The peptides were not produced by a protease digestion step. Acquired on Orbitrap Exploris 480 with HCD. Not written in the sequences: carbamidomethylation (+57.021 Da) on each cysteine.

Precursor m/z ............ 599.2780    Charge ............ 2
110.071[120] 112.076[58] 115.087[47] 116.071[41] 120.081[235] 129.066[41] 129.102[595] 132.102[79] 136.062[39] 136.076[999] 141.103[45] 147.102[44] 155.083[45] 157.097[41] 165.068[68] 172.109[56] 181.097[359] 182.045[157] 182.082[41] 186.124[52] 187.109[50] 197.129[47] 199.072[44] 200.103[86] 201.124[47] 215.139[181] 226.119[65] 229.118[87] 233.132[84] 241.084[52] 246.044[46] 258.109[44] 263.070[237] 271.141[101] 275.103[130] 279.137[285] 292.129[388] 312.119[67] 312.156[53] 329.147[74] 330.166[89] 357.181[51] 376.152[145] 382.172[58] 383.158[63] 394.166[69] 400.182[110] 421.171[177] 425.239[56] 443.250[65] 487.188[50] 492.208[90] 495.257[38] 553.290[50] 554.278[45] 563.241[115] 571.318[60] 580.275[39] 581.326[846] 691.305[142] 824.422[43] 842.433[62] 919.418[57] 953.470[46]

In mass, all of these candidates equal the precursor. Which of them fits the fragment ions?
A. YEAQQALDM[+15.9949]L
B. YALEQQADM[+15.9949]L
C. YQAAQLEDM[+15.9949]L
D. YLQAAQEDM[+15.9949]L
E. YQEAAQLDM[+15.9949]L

Final answer: E, YQEAAQLDM[+15.9949]L. Matched fragment ions of the b and y series: 6 for A, 4 for B, 5 for C, 4 for D and 9 for E.

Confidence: confident, 99%
Identified fragments: 132.10 y1, 279.14 y2, 394.17 y3, 292.13 b2, 421.17 b3, 492.21 b4, 563.24 b5, 691.31 b6, 919.42 b8, 215.14 y2-CH4SO, 330.17 y3-CH4SO, 376.15 y3-H2O, 443.25 y4-CH4SO, 275.10 b2-NH3, 271.14 internal-AAQ, 329.15 internal-QEA, 400.18 internal-QEAA, 136.08 imm Y